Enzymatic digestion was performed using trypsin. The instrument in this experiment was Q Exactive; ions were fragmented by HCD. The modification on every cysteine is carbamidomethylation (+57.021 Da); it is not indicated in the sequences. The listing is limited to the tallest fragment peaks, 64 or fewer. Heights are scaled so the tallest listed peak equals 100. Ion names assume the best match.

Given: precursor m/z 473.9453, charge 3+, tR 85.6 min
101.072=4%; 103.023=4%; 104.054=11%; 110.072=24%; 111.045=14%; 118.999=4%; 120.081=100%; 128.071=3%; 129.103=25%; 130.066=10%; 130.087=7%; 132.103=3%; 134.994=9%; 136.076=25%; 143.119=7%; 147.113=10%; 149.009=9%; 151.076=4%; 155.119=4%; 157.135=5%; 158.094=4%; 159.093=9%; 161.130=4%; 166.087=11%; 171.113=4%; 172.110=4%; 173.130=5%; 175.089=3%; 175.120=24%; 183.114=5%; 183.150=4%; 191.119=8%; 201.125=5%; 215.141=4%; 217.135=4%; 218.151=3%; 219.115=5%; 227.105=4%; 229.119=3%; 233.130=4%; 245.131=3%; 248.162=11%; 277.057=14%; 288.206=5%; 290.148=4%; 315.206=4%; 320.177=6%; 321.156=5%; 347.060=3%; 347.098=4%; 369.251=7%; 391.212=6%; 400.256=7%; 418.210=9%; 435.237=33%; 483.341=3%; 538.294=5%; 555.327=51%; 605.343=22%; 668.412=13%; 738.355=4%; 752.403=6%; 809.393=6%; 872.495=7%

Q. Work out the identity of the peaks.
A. 175.12 is y1 | 435.24 is y3 | 605.34 is y5 | 555.33 is b5 | 668.41 is b6 | 872.50 is b8 | 158.09 is y1-NH3 | 321.16 is y2-NH3 | 418.21 is y3-NH3 | 143.12 is int(AV-CO) | 171.11 is int(AV) | 201.13 is int(LD-CO) | 229.12 is int(LD) | 120.08 is F immonium | 136.08 is Y immonium

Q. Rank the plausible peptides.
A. RAVLDIFGIPYR
Probability: 0.99
Runners-up: none close

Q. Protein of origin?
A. Putative Na(+)-translocating NADH-quinone reductase subunit C (NqrC, Q1Q256, Kuenenia stuttgartiensis), residues 46 to 57.

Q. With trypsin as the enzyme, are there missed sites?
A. 1 altogether: after R1.

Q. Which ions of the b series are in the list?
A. b5, b6 and b8.

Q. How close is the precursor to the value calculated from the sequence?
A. theoretical_mz=473.9417; error=+7.5 ppm.